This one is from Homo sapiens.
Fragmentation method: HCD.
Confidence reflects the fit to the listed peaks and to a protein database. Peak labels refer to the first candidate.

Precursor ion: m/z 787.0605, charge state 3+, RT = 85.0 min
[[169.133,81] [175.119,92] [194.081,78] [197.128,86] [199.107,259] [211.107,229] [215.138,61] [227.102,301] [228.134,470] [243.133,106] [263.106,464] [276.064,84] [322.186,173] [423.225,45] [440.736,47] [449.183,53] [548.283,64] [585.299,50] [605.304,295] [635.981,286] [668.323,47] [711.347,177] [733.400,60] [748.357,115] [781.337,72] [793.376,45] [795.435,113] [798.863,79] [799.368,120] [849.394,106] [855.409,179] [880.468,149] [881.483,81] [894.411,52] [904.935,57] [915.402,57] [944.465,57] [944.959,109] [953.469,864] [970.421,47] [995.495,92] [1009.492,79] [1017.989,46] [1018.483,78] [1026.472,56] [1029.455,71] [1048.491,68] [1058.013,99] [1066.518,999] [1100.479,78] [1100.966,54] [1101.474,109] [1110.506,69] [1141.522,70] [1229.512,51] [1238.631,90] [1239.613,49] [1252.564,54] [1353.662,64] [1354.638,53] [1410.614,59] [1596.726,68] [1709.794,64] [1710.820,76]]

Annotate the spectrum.
mz,ion
175.119,y1
322.186,y2
548.283,y4
605.304,y5
733.400,y6
880.468,y7
440.736,y7^2
995.495,y8
1110.506,y9
1596.726,y13
798.863,y13^2
1709.794,y14
855.409,y14^2
904.935,y15^2
953.469,y16^2
1017.989,y17^2
1066.518,y18^2
711.347,y18^3
228.134,b2
668.323,y11-H2O^2
944.465,y16-H2O^2
944.959,y16-NH3^2
1058.013,y18-NH3^2
211.107,b2-NH3
169.133,int. PV-CO
197.128,int. PV
199.107,int. PE-CO
227.102,int. PE
423.225,int. PEPV
799.368,y13^2 iso1
1018.483,y17^2 iso1

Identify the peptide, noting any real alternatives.
  VQPEPVLNEDKDDFKGPEFR, 99%